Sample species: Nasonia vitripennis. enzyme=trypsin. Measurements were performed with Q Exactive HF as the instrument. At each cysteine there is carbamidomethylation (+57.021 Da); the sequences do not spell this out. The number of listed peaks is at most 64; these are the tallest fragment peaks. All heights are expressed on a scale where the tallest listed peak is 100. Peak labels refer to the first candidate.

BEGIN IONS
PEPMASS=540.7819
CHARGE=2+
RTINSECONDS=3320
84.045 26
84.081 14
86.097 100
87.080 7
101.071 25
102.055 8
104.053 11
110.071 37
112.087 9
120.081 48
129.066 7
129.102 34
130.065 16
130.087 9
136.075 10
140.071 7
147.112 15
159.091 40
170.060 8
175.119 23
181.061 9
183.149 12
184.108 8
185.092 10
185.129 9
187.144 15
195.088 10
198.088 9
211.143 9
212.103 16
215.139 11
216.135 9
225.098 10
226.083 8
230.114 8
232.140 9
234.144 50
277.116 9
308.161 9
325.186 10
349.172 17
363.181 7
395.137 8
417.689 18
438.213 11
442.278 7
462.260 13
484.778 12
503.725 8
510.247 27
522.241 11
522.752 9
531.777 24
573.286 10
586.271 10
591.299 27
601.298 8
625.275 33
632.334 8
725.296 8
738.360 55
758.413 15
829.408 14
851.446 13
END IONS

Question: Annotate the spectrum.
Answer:
imm(E-H2O)	84.045
imm(K-NH3)	84.081
imm(L/I)	86.097
a1	101.071
imm(E)	102.055
imm(F)	120.081
y1-H2O	129.102
y1-NH3	130.087
y1	147.112
internal TL-CO	187.144
b2-H2O	212.103
internal TL	215.139
y2-H2O	216.135
b2	230.114
y2	234.144
internal FE	277.116
b3-H2O	325.186
y3	349.172
y4	462.260
prec-H2O^2+	531.777
y5-H2O	573.286
y5	591.299
b5-H2O	601.298
y6	738.360
b7-H2O	829.408
y7	851.446

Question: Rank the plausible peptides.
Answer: QTLFEIDSK
Reliability: 99%
Runners-up: none close

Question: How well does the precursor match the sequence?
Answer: The error is -0.6 ppm relative to the theoretical m/z of 540.7822.